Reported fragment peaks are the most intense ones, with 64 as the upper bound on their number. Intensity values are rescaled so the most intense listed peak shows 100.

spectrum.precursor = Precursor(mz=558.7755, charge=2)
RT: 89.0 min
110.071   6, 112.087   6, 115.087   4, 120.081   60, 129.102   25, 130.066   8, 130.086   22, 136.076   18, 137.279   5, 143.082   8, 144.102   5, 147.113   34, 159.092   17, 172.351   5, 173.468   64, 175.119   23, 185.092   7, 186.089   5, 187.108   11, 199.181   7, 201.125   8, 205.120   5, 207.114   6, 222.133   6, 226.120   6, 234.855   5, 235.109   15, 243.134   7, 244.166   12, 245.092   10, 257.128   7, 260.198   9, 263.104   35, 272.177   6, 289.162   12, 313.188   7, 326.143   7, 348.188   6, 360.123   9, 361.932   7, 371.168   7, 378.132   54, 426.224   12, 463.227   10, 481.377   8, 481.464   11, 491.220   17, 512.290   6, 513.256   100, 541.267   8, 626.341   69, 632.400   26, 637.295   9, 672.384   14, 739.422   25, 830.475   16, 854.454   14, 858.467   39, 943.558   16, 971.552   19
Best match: (+27.99)-SFDLISHNR - leaning; S(+27.99)FDLISHNR - doubtful
Positional isomers that this scan does not fully resolve.
Taxon: Homo sapiens; Observed mass: 1115.536 Da
Assignments (top candidate): [(513.26, "y4"), (626.34, "y5"), (120.08, "imm. F"), (378.13, "b3"), (263.10, "b2"), (739.42, "y6"), (175.12, "y1"), (491.22, "b4"), (235.11, "a2"), (854.45, "y7"), (289.16, "y2"), (426.22, "y3"), (245.09, "b2-H2O"), (360.12, "b3-H2O"), (201.13, "internal-IS"), (257.13, "y4^2"), (110.07, "imm. H"), (112.09, "imm. R-NH3")]

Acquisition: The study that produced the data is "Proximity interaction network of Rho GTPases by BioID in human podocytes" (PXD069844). The sample was taken from Homo sapiens. Conditions of this sample: material: immortalized podocytes, streptavidin pulldown; treatment: BioID bait Rac1; genotype: nucleotide-free mutant. Digestion was done with trypsin. Data acquired on Orbitrap Fusion.